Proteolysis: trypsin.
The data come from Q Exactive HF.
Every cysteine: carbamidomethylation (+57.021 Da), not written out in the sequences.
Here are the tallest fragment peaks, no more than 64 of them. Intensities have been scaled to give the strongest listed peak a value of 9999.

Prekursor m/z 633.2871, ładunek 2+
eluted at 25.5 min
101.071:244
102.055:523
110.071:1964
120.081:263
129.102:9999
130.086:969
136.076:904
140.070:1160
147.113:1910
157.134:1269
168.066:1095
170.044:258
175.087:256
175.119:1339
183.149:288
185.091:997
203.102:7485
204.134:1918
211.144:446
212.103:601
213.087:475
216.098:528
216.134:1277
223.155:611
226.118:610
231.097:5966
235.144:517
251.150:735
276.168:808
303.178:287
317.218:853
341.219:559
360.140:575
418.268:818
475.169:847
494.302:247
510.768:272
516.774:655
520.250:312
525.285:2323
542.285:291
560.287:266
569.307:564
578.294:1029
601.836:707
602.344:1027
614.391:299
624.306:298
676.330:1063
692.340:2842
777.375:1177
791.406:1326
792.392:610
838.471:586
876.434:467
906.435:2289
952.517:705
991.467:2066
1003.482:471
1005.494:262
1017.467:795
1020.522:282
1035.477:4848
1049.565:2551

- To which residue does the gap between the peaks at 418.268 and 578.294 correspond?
  With a residue mass of 160.031, cysteine (C) with carbamidomethylation matches the gap of 160.026.

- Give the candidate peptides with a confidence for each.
    TEEDVNCTLGK [near certain]

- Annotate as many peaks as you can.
  102.055 (imm(E)) | 129.102 (y1-H2O) | 130.086 (y1-NH3) | 147.113 (y1) | 203.102 (a2) | 204.134 (y2) | 213.087 (b2-H2O) | 231.097 (b2) | 317.218 (y3) | 360.140 (b3) | 418.268 (y4) | 475.169 (b4) | 560.287 (y5-H2O) | 578.294 (y5) | 692.340 (y6) | 791.406 (y7) | 906.435 (y8) | 1017.467 (y9-H2O) | 1035.477 (y9)

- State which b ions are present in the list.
  b2, b3 and b4.

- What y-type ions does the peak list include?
  y1, y2, y3, y4, y5, y6, y7, y8 and y9.